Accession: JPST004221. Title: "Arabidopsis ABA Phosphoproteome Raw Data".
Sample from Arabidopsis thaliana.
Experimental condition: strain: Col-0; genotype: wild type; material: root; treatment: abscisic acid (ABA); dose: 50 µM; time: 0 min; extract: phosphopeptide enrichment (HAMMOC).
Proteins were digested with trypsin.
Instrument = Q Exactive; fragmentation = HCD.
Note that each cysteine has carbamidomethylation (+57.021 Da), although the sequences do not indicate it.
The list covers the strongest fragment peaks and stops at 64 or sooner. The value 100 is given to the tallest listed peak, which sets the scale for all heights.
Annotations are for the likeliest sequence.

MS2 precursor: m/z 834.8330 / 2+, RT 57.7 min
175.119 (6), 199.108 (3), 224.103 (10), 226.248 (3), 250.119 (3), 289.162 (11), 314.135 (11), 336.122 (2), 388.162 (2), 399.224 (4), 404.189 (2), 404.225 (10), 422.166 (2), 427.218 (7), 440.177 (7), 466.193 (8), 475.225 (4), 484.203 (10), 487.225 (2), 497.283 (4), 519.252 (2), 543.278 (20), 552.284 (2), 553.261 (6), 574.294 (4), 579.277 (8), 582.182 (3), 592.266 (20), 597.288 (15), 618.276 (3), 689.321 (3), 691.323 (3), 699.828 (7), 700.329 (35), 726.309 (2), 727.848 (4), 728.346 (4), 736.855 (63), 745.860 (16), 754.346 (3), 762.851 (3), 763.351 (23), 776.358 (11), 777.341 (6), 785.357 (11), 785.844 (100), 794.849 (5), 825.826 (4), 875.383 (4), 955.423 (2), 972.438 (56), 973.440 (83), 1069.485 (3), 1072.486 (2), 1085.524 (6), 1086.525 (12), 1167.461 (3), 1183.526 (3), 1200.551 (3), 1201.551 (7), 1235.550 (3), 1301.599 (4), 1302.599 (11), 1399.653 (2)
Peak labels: 175.119 [y1]; 404.225 [y4]; 519.252 [y5]; 1183.526 [y10]; 592.266 [y10++]; 543.278 [y10-H3PO4++]; 388.162 [b4-H3PO4]; 1167.461 [b10-H3PO4]; 785.844 [precursor-H3PO4++]; 825.826 [precursor-H2O++]
Putative peptide: FGNS(ph)PPRFS(ph)DASAR (0.90)
Modified residues: phosphorylation on S4 and phosphorylation on S9; Molecular formula: C65H99N21O27P2; Theoretical neutral mass: 1667.6495 Da; Measured neutral mass: 1667.651 Da; Residues whose order the peaks leave open: F1-S4, P5-S9, A11-A13